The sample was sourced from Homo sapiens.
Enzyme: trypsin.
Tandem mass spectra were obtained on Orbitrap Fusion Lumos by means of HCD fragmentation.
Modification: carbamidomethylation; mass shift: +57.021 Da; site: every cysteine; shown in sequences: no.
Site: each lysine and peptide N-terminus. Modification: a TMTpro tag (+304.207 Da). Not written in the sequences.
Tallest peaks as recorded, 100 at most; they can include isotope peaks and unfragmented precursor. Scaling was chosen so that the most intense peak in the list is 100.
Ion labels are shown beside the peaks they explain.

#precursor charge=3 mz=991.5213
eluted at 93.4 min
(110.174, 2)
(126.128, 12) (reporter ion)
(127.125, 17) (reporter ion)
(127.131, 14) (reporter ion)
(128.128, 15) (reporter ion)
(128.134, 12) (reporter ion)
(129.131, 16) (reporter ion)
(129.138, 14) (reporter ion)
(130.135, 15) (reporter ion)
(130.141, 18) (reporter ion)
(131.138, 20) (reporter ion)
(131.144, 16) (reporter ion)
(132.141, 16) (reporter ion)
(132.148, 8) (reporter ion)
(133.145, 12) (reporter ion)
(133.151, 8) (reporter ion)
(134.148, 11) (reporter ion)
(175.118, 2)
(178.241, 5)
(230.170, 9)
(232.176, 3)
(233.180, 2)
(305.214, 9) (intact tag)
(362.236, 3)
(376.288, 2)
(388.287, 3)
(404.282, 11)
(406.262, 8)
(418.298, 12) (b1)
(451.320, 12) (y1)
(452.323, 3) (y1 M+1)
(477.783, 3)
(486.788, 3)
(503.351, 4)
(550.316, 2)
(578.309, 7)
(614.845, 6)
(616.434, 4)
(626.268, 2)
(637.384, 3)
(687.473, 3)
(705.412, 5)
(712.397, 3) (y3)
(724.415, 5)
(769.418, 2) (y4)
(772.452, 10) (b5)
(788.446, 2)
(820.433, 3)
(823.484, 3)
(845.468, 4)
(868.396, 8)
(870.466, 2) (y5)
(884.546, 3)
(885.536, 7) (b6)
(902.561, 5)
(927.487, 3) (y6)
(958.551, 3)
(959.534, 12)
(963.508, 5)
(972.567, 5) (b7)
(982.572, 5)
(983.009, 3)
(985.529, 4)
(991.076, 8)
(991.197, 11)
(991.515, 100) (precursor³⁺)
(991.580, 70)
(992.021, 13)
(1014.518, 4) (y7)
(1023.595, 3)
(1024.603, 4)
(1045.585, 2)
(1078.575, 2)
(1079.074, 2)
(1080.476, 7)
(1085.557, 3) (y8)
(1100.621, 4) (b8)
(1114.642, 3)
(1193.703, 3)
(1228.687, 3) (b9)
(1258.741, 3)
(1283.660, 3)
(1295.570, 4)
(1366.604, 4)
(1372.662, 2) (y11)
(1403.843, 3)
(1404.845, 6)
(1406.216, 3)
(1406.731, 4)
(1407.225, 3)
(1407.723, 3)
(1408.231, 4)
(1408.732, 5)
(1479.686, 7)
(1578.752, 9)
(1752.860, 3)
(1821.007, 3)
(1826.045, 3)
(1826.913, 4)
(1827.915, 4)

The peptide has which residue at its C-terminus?
K, lysine.

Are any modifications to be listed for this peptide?
Yes, this peptide carries oxidation on M23.

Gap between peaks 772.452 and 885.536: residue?
The observed gap, 113.084, agrees with the residue mass of leucine or isoleucine (L/I), 113.084.

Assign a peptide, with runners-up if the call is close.
* IPAADLSQQISTAGTEASGTGNM(+15.99)K, 0.99

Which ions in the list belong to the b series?
b1, b5, b6, b7, b8 and b9.